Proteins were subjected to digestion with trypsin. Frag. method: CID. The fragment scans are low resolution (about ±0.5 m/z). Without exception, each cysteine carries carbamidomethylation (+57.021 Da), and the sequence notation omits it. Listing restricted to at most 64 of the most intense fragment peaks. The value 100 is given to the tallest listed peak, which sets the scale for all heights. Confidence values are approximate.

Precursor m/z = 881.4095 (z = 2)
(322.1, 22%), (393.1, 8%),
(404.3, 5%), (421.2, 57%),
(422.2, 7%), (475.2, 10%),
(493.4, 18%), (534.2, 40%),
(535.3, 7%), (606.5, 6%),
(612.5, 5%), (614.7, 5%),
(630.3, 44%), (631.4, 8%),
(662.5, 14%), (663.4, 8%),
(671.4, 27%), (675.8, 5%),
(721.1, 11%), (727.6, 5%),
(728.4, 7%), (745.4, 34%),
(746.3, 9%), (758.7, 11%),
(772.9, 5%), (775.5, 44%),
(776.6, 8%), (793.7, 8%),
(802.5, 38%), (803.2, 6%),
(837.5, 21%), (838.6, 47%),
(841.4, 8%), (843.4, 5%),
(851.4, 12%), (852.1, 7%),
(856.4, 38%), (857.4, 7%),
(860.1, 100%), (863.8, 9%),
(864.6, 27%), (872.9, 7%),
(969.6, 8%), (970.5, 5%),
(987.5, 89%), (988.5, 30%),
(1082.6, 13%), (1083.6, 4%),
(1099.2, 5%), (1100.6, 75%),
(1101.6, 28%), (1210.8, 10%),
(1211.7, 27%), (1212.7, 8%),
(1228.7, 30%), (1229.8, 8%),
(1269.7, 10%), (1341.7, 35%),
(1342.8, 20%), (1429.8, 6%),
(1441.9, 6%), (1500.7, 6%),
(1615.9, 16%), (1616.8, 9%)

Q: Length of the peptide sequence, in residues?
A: Length: 14 residues.

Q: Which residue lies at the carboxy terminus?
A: K, that is, lysine.

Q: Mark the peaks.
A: y8 at 987.5 | y9 at 1100.6 | b3 at 421.2 | b6 at 775.5 | y5 at 630.3 | b4 at 534.2 | y13(2+) at 802.5 | y11 at 1341.7 | y6 at 745.4 | y8 isotope at 988.5 | y10 at 1228.7 | y9 isotope at 1101.6 | y10-17 at 1211.7 | y11(2+) at 671.4 | b2 at 322.1 | y11 isotope at 1342.8 | y4 at 493.4 | b13 at 1615.9 | b5 at 662.5 | y9-18 at 1082.6 | y12(2+) at 721.1 | b6-17 at 758.7 | b10 at 1269.7 | y4-18 at 475.2 | y6 isotope at 746.3 | b13 isotope at 1616.8 | y13-18(2+) at 793.7 | y5 isotope at 631.4 | b6 isotope at 776.6 | b5 isotope at 663.4 | y8-18 at 969.6 | y10 isotope at 1229.8 | y10-17 isotope at 1212.7 | a3 at 393.1 | y6-17 at 728.4 | b3 isotope at 422.2 | b4 isotope at 535.3 | b12 at 1500.7 | b11 at 1429.8 | b3-17 at 404.3

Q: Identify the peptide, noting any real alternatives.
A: [+43.0058]-DYVLQLLEDHCADK
Certainty: 0.90

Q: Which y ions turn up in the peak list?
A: y4, y5, y6, y8, y9, y10, y11, y12 and y13.

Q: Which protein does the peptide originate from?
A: Asparagine synthetase [glutamine-hydrolyzing] 1 (asnB, P54420), residues 579 to 592.